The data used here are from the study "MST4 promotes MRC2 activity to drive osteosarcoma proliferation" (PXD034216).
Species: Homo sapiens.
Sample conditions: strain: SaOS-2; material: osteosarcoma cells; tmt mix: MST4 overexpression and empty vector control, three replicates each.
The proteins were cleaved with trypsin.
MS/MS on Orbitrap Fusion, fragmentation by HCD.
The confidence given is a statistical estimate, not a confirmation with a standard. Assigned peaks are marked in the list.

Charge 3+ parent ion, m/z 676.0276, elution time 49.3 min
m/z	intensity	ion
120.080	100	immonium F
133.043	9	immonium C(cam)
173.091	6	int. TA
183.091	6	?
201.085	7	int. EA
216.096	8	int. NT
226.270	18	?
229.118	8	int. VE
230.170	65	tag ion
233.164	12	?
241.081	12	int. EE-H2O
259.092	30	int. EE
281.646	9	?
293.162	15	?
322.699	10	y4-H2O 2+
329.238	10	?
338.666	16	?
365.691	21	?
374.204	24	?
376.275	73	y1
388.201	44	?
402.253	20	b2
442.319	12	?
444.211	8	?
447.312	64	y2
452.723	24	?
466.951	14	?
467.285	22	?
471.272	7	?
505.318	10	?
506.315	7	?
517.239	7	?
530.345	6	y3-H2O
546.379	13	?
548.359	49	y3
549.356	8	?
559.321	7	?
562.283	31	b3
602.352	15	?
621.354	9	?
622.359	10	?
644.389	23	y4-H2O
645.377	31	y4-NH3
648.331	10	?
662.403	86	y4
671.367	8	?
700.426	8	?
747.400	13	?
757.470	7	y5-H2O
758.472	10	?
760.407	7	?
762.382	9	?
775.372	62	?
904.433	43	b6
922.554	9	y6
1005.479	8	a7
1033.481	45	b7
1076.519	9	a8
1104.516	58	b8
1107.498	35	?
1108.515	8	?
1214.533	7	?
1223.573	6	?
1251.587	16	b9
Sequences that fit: {"(tmt)-TAC(cam)NVEEAFINTAK(tmt)": "99%"}
Modifications: a TMT 6/10/11-plex tag on the N-terminus, carbamidomethylation on C3 and a TMT 6/10/11-plex tag on K14; Calculated monoisotopic mass: 2025.0607 Da; Mass error: +0.1 ppm; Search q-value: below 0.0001; Protein: Ras-related protein Rab-2B (RAB2B, Q8WUD1); Residues: 152-165; Organism: Homo sapiens; Neutral mass: 2025.061 Da; Residues whose order the peaks leave open: T1-A2, N4-E6